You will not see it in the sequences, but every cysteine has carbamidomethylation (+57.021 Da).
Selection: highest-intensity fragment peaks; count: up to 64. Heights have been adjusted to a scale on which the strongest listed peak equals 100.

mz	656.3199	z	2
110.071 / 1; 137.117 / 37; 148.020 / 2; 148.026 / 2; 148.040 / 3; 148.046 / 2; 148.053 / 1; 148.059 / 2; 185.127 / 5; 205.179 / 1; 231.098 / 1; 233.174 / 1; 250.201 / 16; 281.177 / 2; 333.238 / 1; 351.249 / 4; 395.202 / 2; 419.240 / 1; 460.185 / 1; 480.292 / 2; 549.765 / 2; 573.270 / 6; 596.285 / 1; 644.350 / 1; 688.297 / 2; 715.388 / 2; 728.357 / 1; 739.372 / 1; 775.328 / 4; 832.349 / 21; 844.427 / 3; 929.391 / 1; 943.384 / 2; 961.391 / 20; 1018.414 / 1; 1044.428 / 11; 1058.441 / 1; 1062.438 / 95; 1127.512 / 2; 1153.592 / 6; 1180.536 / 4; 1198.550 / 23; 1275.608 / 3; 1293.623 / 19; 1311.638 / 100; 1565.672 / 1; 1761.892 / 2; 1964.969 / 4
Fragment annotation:
1311.64  p
1062.44  y_9
1198.55  y_10
832.35  y_7
961.39  y_8
250.20  b_2
1044.43  y_9-H2O
573.27  y_4
185.13  y_1
351.25  b_3
775.33  y_6
1180.54  y_10-H2O
688.30  y_5
943.38  y_8-H2O
1127.51  b_10
480.29  b_4
233.17  b_2-NH3
460.19  y_3
333.24  b_3-H2O
739.37  b_7
231.10  internal-TE
Rank 1: LK(+8.01)TEGSDLCDR(+10.01)
Assignment confidence: near certain, 99%
Modifications: a heavy SILAC label on K2 and a heavy SILAC label on R11
Formula: C39[13C]12H88N10[15N]6O21S
Calculated monoisotopic mass: 1310.6255 Da
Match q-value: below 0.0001

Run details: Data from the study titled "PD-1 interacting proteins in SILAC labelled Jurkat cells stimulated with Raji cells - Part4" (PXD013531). In terms of species, the sample is from Homo sapiens. The sample: strain: Jurkat T cells with heavy-labelled Raji B cells; material: PD-1-OST affinity-purified complexes from cell lysate; extract: Strep-Tactin affinity purification. Digested with trypsin. Instrument: Orbitrap Fusion Lumos. Fragment m/z values are singly charged equivalents where a charge could be assigned, and as recorded otherwise.